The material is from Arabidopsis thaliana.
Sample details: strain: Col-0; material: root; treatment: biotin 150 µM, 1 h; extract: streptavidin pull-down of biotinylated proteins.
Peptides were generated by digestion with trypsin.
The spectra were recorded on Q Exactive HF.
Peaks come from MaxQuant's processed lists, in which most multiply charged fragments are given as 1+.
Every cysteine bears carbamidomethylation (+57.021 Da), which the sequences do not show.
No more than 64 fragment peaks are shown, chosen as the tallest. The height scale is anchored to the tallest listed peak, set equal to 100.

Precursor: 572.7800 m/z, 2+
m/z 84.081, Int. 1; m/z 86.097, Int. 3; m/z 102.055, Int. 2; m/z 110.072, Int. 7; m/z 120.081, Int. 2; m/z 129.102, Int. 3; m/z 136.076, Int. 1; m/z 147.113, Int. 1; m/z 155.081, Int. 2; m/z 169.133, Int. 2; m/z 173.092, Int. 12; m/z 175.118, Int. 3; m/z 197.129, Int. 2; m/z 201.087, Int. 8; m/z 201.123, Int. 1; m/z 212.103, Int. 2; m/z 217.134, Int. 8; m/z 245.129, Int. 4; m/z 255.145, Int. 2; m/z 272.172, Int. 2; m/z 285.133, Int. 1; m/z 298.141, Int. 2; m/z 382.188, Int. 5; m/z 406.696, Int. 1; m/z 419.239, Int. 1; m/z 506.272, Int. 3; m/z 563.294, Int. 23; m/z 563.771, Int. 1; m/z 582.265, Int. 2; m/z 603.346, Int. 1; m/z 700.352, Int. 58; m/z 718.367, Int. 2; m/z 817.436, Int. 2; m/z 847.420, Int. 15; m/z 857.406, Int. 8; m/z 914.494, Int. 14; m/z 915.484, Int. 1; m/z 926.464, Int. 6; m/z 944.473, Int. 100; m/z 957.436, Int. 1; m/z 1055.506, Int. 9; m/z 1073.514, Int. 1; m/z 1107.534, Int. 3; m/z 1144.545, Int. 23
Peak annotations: 175.118: y1 +R, 272.172: y2 +P, 419.239: y3 +F, 506.272: y4 +S, 563.294: y5 +G, 700.352: y6 +H, 847.420: y7 +F, 944.473: y8 +P, 1073.514: y9 +E, 201.087: b2 +AE, 298.141: b3 +P, 582.265: b5 +FH, 255.145: y2-NH3, 926.464: y8-H2O, 1055.506: y9-H2O, 173.092: a2, 563.771: precursor-H2O 2+, 1144.545: precursor, 217.134: PF-CO internal, 245.129: PF internal, 285.133: FH internal, 382.188: PFH internal, 102.055: imm(E), 110.072: imm(H), 120.081: imm(F)
Best hit: AEPFHGSFPR
How sure: 99%
Modified residues: none | Formula: C53H73N15O14 | Monoisotopic mass: 1143.5461 Da | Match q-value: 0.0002 | Precursor neutral mass: 1143.545 Da